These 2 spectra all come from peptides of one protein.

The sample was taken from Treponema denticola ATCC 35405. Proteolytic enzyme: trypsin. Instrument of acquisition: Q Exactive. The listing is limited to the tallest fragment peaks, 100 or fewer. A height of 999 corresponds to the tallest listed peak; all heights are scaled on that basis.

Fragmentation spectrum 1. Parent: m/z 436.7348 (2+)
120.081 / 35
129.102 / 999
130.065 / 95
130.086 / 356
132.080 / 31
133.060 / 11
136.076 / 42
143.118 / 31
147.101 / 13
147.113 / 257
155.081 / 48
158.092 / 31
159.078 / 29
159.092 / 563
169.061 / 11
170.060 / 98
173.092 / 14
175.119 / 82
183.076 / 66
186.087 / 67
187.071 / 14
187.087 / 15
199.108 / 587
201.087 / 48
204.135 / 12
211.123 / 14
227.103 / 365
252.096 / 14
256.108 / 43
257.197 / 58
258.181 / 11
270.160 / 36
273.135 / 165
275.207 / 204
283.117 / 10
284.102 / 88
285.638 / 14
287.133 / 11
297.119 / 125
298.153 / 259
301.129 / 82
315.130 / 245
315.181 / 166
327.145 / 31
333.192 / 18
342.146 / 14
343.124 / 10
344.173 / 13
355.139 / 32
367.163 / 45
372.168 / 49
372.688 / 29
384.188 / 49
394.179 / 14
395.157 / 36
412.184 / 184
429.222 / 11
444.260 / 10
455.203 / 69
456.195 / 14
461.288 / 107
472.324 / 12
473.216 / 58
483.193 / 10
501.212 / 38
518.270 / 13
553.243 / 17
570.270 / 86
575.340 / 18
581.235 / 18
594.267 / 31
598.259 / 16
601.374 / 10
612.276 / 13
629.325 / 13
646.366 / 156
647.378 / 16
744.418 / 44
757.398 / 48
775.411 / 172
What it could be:
* PEANWKK - 99%
Matched peaks:
mz,ion
129.102,y1-18
130.086,y1-17
147.113,y1
158.092,AN-28 internal
159.092,W immonium
173.092,EA-28 internal
183.076,EA-18 internal
186.087,AN internal
199.108,a2
201.087,EA internal
227.103,b2
257.197,y2-18
258.181,y2-17
273.135,NW-28 internal
275.207,y2
297.119,EAN-18 internal
301.129,NW internal
315.130,EAN internal
315.181,WK internal
372.168,ANW internal
384.188,a4
395.157,b4-17
412.184,b4
429.222,NWK internal
444.260,y3-17
461.288,y3
501.212,EANW internal
570.270,a5
581.235,b5-17
598.259,b5
646.366,y5
757.398,y6-18
775.411,y6

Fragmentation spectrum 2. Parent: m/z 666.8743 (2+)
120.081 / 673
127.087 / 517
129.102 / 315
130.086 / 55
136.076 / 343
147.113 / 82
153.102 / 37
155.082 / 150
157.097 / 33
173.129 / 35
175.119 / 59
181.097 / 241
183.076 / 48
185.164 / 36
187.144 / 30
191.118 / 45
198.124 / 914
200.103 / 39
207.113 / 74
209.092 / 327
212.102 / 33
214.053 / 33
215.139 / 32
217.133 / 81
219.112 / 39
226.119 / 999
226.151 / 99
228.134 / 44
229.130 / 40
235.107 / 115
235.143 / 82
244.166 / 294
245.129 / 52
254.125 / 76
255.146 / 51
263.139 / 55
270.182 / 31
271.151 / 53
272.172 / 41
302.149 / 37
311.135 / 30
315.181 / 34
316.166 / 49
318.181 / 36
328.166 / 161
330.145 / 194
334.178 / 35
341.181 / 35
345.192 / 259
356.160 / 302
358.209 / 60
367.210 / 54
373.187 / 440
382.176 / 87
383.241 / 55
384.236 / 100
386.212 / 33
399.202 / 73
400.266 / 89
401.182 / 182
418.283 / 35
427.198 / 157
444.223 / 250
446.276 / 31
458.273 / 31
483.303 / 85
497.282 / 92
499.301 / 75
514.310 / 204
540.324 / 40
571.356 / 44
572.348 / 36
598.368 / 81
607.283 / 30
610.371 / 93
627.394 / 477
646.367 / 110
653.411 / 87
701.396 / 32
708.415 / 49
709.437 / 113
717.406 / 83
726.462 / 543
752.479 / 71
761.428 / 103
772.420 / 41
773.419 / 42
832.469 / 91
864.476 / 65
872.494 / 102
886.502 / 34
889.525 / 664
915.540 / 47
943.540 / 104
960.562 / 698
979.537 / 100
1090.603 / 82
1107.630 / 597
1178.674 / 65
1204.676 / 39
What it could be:
* (+26.02)-QAFAYVLNRPK - 90%
Matched peaks:
mz,ion
120.081,F immonium
127.087,a1
129.102,y1-18
130.086,y1-17
136.076,Y immonium
147.113,y1
155.082,b1
191.118,AF-28 internal
198.124,a2
207.113,AY-28 internal
209.092,b2-17
219.112,AF internal
226.119,b2
228.134,LN internal
235.107,AY internal
235.143,YV-28 internal
244.166,y2
263.139,YV internal
271.151,NR internal
334.178,AYV internal
345.192,a3
356.160,b3-17
373.187,b3
382.176,FAY internal
383.241,y3-17
384.236,LNR internal
400.266,y3
427.198,b4-17
444.223,b4
483.303,VLNR internal
497.282,y4-17
514.310,y4
607.283,b5
610.371,y5-17
627.394,y5
709.437,y6-17
726.462,y6
872.494,y7-17
889.525,y7
943.540,y8-17
960.562,y8
1090.603,y9-17
1107.630,y9
1178.674,y10

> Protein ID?
Peptide ABC transporter, peptide-binding protein OppA (oppA, Q73NT1).

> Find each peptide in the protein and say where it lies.
QAFAYVLNRPK (306-316), PEANWKK (585-591).

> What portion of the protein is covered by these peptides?
Covered: 18 of 591 residues = 3%.